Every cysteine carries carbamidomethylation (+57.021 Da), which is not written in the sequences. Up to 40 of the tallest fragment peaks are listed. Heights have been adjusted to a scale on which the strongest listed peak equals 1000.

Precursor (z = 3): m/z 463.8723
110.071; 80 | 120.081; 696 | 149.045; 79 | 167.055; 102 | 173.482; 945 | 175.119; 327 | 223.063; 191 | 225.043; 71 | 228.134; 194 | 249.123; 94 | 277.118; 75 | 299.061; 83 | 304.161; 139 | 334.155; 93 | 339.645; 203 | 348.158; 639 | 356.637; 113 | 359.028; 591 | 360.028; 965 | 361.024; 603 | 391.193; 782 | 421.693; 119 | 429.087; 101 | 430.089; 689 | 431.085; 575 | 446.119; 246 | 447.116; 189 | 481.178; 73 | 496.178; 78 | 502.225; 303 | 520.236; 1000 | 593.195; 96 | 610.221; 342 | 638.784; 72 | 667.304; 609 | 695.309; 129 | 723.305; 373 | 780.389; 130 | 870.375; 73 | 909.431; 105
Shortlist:
  GGNDHEIFESER [very strong]
Mods: none
Chemical formula: C57H84N18O23
Monoisotopic mass: 1388.5957 Da
Precursor error: -0.4 ppm
Matched intensity: 45%
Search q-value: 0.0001
Protein: Phosphomannomutase (CHLRE_14g626900v5, A0A2K3CYC9)
Residues whose order the peaks leave open: G1-H5
Peak assignments: immonium H = 110.071, immonium F = 120.081, y1 = 175.119, internal-FE-CO = 249.123, internal-FE = 277.118, y2 = 304.161, y5++ = 334.155, y3 = 391.193, b5 = 481.178, internal-NDHE = 496.178, y4-H2O = 502.225, y4 = 520.236, b6-NH3 = 593.195, b6 = 610.221, y5 = 667.304, precursor++ = 695.309, b7 = 723.305, y6 = 780.389, b8 = 870.375, y7 = 909.431

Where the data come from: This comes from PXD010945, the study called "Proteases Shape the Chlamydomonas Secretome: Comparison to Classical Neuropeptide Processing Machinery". Taxonomy: Chlamydomonas reinhardtii. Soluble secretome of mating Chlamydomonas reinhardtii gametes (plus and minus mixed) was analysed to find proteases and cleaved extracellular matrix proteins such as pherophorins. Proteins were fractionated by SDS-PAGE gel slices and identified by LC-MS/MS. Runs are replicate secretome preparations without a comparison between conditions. Sample details: material: soluble secretome of mating gametes; extract: SDS-PAGE gel slice, tryptic digest. Proteolysis: trypsin. Spectra from Orbitrap Fusion, fragmentation method HCD.